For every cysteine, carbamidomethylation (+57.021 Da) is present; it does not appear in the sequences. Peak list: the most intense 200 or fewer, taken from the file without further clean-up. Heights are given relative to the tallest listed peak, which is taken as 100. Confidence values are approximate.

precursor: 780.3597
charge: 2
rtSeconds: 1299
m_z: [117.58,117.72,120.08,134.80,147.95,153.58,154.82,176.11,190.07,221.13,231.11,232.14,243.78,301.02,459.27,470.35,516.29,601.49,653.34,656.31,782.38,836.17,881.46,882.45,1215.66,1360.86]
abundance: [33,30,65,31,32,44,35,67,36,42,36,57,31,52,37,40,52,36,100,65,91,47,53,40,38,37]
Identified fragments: 232.14 y2; 459.27 y4; 516.29 y5; 653.34 y6; 782.38 y7; 881.46 y8; 656.31 y13++; 231.11 b2-H2O; 221.13 a2; 120.08 immonium F
Candidates:
1. FTSGGNDVEHGQVGR - high, 99%
Mods: none | Formula: C64H98N22O24 | Calculated mass: 1558.7124 Da | Bonds covered: 7 of 14 | Taxon: Nitrospira moscoviensis

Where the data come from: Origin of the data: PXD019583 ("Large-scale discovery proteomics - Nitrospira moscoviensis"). The sample analysed here came from Nitrospira moscoviensis. Recorded for this sample: run type: fraction series; strain: M-1; genome: NZ_CP011801.1; material: cells; medium: NOB mineral salts medium with nitrite; setting: membrane bioreactor, steady state; extract: soluble protein fraction, high pH reversed-phase fractionated; fraction: high pH fraction 8. The protein sample was treated with trypsin for digestion. Recorded on Q Exactive.